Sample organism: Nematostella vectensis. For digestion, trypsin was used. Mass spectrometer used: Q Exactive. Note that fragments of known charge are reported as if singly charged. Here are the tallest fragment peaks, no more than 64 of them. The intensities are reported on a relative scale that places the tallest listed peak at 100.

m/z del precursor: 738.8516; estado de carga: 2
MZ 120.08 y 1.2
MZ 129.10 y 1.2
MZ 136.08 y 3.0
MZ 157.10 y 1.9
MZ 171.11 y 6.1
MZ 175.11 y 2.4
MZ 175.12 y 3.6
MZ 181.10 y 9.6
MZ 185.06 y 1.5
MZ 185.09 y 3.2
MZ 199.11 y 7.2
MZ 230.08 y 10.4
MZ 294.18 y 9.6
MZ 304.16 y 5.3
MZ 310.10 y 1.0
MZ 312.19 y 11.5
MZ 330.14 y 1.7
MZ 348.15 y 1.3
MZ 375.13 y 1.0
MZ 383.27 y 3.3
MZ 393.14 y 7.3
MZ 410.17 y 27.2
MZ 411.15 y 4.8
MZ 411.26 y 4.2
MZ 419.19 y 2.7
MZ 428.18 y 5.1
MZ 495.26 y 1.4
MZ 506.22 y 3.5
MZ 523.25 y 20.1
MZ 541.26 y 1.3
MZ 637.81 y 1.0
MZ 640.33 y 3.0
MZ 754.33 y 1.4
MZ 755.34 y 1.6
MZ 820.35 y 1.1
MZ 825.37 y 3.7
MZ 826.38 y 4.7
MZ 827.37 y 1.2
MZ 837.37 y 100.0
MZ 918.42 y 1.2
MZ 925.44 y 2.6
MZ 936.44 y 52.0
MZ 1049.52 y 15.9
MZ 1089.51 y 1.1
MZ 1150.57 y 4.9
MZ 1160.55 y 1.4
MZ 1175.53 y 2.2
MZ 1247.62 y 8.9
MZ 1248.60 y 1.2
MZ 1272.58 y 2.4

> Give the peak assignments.
175.12	y1
304.16	y2
837.37	y7
419.19	y7^2+
936.44	y8
1049.52	y9
1150.57	y10
1247.62	y11
230.08	b2
428.18	b4
541.26	b5
640.33	b6
820.35	y7-NH3
918.42	y8-H2O
310.10	b3-NH3
410.17	b4-H2O
411.15	b4-NH3
523.25	b5-H2O
157.10	internal PS-CO
171.11	internal PT-CO
181.10	internal PT-H2O
185.09	internal PS
199.11	internal PT
294.18	internal PTI-H2O
312.19	internal PTI
411.26	internal PTIV
136.08	Imm-Y

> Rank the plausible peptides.
DNPTIVPSGYEER
Certainty: 0.99

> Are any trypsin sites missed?
No missed cleavages.

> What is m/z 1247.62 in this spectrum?
The peak at m/z 1247.62 comes from y11, that is, the last 11 residues (PTIVPSGYEER), charge 1+.

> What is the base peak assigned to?
m/z 837.37 is identified as y7, representing the last 7 residues (PSGYEER), charge 1+.